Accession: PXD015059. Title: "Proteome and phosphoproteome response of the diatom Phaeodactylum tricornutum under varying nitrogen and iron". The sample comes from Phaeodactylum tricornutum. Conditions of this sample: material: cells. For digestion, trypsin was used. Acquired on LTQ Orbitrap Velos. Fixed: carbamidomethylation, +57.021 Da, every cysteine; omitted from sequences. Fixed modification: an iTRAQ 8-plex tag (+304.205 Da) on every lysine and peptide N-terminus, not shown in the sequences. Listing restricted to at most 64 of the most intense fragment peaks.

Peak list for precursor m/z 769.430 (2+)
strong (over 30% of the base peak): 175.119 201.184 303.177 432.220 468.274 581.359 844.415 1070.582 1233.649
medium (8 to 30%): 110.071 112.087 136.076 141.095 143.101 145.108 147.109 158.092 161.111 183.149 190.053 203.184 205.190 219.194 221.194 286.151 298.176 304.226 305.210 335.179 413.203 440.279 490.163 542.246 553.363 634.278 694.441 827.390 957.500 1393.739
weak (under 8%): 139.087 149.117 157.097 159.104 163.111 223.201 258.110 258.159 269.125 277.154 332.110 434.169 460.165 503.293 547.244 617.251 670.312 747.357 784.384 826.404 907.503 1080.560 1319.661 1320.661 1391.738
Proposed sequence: YLLPISDEQR, probability 0.99
PTMs: only the fixed ones | Chemical formula: C62[13C]7H112N17[15N]O21 | Calculated mass: 1536.8455 Da | Intensity explained: 63% | Bonds covered: 9 of 9 | Protein: SEC7 domain-containing protein (PHATRDRAFT_54143, B7FTA4) | Observed mass: 1536.845 Da
Fragment ions: 112.087 (immonium R-NH3), 136.076 (immonium Y), 158.092 (y1-NH3), 175.119 (y1), 258.110 (int. EQ), 286.151 (y2-NH3), 298.176 (int. PIS), 303.177 (y2), 305.210 (whole tag), 332.110 (int. SDE), 413.203 (int. PISD), 432.220 (y3), 440.279 (a1), 460.165 (int. SDEQ), 468.274 (b1), 542.246 (int. PISDE), 547.244 (y4), 553.363 (a2), 581.359 (b2), 617.251 (y5-NH3), 634.278 (y5), 694.441 (b3), 747.357 (y6), 826.404 (y7-H2O), 827.390 (y7-NH3), 844.415 (y7), 957.500 (y8), 1070.582 (y9)